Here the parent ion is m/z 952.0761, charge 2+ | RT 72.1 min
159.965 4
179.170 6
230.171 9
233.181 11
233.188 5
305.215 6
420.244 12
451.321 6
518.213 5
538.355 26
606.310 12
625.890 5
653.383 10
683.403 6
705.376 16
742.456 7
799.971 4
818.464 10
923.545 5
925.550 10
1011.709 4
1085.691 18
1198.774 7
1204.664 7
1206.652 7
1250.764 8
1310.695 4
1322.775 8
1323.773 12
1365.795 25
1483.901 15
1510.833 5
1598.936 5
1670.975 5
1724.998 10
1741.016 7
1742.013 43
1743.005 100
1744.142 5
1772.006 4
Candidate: (+304.21)-DGEVIK(+304.21)DSK(+304.21)
Estimated confidence: 99%
Chemical formula: C65[13C]21H146N14[15N]6O26
Precursor error: +7.0 ppm
Intensity explained: 40%
Backbone bonds with an ion: 7 of 8
From protein: Glial fibrillary acidic protein (Gfap, P03995)
Position in protein: 414-422
Protein's organism: Mus musculus
Neutral mass: 1902.138 Da
Order not shown by the fragments: G2-E3
What each peak is:
538.355: y2
1365.795: b7
1085.691: y4
705.376: b4
1483.901: y8
606.310: b3
420.244: b1
653.383: y3
818.464: b5
1250.764: b6
742.456: y8++
1198.774: y5
683.403: b7++
305.215: whole tag
451.321: y1
625.890: b6++

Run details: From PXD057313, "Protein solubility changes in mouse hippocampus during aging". Source organism: Mus musculus. Conditions of this sample: run type: fraction series; material: hippocampus; fraction: 40. Digestion enzyme: trypsin. Setup: Orbitrap Exploris 480, HCD.